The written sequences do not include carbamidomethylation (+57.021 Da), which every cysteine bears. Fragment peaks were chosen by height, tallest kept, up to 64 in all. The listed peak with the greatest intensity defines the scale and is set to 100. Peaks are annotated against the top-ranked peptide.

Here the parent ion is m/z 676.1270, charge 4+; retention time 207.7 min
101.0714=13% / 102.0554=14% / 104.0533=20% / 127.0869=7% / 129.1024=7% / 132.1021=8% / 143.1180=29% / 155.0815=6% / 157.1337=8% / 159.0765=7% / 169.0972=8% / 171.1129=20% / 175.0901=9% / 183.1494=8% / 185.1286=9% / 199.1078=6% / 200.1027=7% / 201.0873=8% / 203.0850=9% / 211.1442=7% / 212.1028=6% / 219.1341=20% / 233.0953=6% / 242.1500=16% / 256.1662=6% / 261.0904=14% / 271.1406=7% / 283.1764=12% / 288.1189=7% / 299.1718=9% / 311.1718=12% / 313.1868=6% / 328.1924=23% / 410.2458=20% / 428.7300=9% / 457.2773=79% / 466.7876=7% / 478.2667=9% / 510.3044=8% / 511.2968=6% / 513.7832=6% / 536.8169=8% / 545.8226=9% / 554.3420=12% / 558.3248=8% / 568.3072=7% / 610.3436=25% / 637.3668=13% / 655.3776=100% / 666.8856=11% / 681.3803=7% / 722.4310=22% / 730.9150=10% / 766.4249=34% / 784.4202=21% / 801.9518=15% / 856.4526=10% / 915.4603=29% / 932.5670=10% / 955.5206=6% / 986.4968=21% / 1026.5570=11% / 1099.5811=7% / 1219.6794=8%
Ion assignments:
457.28,y5
558.32,y6 +T
655.38,y7 +P
328.19,y7^2
784.42,y8 +E
915.46,y9 +M
986.50,y10 +A
1099.58,y11 +L
171.11,b2 +GL
299.17,b3 +Q
554.34,b5 +VR
722.43,b7 +PA
410.25,b8^2 +P
932.57,b9 +L
466.79,b9^2
510.30,b10^2 +S
545.82,b11^2 +A
1219.68,b12 +E
610.34,b12^2
666.89,b13^2 +L
730.92,b14^2 +Q
801.95,b16^2 +AA
129.10,y1-18
637.37,y7-18
536.82,b11-18^2
143.12,a2
127.09,int(PG-28)
155.08,int(PG)
157.13,int(AL-28)
159.08,int(SA)
169.10,int(PA)
175.09,int(AM-28)
183.15,int(PL-28)
185.13,int(AL)
199.11,int(PT)
200.10,int(QA)
201.09,int(AE)
203.09,int(AM)
211.14,int(PL)
212.10,int(PGG)
233.10,int(ME-28)
242.15,int(LQ)
256.17,int(AAL)
261.09,int(ME)
271.14,int(QAA)
288.12,int(SAE)
311.17,int(PGGV)
313.19,int(LQA)
101.07,Imm-Q
102.06,Imm-E
104.05,Imm-M
Sequence: GLQVRPAPLSAELQAALAMEPTPGGVK
Probability correct: 99%
Chemical formula: C119H201N33O36S; Calculated mass: 2700.4633 Da; Precursor mass error: +5.8 ppm; Explained intensity: 84%; Bonds covered: 18 of 26; Protein: Diphosphomevalonate decarboxylase (MVD, P53602); Residues: 342-368; Taxon: Homo sapiens

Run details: The sample under study is from Homo sapiens. Digestion was done with trypsin. Precursor fragmentation: HCD.